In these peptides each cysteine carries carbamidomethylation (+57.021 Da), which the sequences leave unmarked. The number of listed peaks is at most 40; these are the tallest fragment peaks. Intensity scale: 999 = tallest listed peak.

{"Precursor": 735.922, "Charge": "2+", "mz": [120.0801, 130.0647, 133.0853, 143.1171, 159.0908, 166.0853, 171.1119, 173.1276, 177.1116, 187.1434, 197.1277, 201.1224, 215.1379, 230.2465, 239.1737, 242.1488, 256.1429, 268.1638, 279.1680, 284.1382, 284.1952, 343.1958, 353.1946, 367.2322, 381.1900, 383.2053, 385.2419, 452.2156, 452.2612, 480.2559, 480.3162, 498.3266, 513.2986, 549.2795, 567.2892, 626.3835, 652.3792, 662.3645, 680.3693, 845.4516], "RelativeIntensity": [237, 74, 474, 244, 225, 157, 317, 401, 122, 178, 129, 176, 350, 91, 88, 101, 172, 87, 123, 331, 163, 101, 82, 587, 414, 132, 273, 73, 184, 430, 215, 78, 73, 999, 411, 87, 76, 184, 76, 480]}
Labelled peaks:
120.08  immonium F
143.12  a2
159.09  immonium W
166.09  y1
171.11  b2
279.17  y2
284.20  b3
343.20  TLQ internal
367.23  b4-18
381.19  PPW internal
383.21  PWV internal
385.24  b4
480.26  PPWV internal
480.32  b5-18
498.33  b5
567.29  PPWVS internal
626.38  b6
680.37  PPWVSI internal
845.45  y7
Match: AVITLQPPWVSIF - very high
Modified residues: none
Molecular formula: C73H111N15O17
Monoisotopic mass: 1469.8282 Da
Matched intensity: 52%
Backbone bonds with an ion: 7 of 12
Protein's organism: Mus musculus
Residues the ladder does not order: A1-V2, P7-S11

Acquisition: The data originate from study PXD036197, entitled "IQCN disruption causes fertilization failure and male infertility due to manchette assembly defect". Source species: Mus musculus. The sample: strain: C57BL/6J; material: testis; time: 8 weeks of age; extract: calmodulin immunoprecipitation eluate. The protein sample was treated with trypsin for digestion. The mass spectrometer was Q Exactive HF. Processing: isotope clusters collapsed and converted to charge 1; other peaks left as measured.